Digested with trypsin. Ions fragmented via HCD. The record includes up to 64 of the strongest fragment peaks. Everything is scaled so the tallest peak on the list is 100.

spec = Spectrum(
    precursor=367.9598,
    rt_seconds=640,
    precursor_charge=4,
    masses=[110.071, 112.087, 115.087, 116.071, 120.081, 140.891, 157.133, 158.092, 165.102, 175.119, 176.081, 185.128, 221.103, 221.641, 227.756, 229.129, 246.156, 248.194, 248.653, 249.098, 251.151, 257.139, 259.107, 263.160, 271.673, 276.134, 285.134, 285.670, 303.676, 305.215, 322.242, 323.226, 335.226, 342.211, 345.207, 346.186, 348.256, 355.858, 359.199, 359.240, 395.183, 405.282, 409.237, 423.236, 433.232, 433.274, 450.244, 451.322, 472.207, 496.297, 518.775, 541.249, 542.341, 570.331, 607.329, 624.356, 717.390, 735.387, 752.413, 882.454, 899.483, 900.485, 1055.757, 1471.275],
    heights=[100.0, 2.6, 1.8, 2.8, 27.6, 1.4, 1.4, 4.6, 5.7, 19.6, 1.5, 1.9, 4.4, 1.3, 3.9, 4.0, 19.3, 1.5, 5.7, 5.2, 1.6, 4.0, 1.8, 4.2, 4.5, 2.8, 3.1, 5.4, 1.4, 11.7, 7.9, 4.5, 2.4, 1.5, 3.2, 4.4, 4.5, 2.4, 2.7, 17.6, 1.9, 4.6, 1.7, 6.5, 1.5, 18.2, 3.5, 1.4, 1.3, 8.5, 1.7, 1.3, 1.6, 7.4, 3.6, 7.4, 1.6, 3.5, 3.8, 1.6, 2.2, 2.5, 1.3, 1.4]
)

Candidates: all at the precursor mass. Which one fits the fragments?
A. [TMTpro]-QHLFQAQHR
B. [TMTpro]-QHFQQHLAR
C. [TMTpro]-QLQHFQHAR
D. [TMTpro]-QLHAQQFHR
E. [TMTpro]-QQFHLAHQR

Candidate B, [TMTpro]-QHFQQHLAR.

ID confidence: 90%
Labelled peaks: 110.07 (immonium H), 112.09 (immonium R-NH3), 120.08 (immonium F), 157.13 (LA-CO internal), 158.09 (y1-NH3), 175.12 (y1), 185.13 (LA internal), 229.13 (y2-NH3), 246.16 (y2), 248.65 (y4^2), 251.15 (HL internal), 257.14 (HF-CO internal), 276.13 (FQ internal), 285.13 (HF internal), 285.67 (b2^2), 305.22 (whole tag), 342.21 (y3-NH3), 346.19 (y8^3), 359.20 (b3^2), 359.24 (y3), 405.28 (a1), 423.24 (b4^2), 433.27 (b1), 450.24 (y7^2), 496.30 (y4), 518.78 (y8^2), 541.25 (HFQQ internal), 542.34 (a2), 570.33 (b2), 607.33 (y5-NH3), 624.36 (y5), 735.39 (y6-NH3), 752.41 (y6), 882.45 (y7-NH3), 899.48 (y7), 900.49 (y7 isotope)